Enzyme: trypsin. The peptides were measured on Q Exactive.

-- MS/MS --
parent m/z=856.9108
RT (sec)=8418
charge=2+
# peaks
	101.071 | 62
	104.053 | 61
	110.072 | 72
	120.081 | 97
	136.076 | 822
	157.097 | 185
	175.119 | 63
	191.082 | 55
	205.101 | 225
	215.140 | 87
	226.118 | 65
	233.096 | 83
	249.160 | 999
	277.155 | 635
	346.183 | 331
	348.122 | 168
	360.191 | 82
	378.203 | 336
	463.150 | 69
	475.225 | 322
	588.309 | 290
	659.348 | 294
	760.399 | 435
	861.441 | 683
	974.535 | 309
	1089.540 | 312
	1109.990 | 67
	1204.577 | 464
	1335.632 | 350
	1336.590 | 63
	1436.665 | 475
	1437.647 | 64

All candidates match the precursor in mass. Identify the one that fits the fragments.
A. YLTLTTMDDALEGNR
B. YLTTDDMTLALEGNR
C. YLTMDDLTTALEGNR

Selected: C, YLTMDDLTTALEGNR. Matches (b and y ions) = 9 for A, 9 for B and 14 for C.

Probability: 0.99
Identified fragments:
175.119  y_1 +R
346.183  y_3 +GN
475.225  y_4 +E
588.309  y_5 +L
659.348  y_6 +A
760.399  y_7 +T
861.441  y_8 +T
974.535  y_9 +L
1089.540  y_10 +D
1204.577  y_11 +D
1335.632  y_12 +M
1436.665  y_13 +T
277.155  b_2 +YL
378.203  b_3 +T
360.191  b_3-H2O
249.160  a_2
205.101  internal TM-CO
215.140  internal LT
233.096  internal TM
348.122  internal TMD
463.150  internal TMDD
104.053  immonium M
136.076  immonium Y